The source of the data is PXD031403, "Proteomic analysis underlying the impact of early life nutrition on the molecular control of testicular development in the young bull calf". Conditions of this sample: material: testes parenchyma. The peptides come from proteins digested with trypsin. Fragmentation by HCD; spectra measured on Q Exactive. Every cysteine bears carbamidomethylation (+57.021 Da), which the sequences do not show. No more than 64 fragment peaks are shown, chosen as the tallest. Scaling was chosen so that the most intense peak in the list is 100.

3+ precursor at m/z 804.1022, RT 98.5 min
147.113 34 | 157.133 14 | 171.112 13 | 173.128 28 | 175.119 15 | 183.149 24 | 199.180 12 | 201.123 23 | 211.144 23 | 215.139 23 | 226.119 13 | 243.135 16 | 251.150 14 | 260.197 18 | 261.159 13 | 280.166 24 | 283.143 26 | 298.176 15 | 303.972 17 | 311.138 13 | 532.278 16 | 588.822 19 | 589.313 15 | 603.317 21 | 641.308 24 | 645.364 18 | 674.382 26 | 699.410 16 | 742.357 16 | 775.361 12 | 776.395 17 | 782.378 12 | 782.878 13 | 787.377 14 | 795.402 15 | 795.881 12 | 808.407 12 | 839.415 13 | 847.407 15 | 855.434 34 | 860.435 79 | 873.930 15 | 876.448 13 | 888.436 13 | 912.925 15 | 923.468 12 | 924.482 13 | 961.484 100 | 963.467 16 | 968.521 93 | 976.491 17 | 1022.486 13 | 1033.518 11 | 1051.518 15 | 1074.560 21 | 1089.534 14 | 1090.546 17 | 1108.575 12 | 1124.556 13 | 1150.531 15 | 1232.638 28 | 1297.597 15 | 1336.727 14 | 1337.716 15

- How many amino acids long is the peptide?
  22 residues long.

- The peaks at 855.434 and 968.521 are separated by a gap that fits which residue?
  The difference is 113.087, which corresponds to leucine or isoleucine (L/I), residue mass 113.084.

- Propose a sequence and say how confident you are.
  TVEFQHIIPISAITGEGIDELK, probability 99%

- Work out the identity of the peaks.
  961.484 -> y9, 968.521 -> b8, 860.435 -> y8, 147.113 -> y1, 855.434 -> b7, 173.128 -> a2, 1232.638 -> y12, 280.166 -> internal PIS-H2O, 201.123 -> b2, 1074.560 -> y10, 260.197 -> y2, 742.357 -> b6, 298.176 -> internal PIS, 1336.727 -> b12

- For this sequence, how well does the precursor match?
  A theoretical m/z of 804.1003 puts the error at +2.3 ppm.

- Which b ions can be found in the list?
  b2, b6, b7, b8 and b12.

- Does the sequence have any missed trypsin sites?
  The peptide contains none.

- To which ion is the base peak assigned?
  m/z 961.484 corresponds to y9, i.e. the last 9 residues (TGEGIDELK), charge 1+.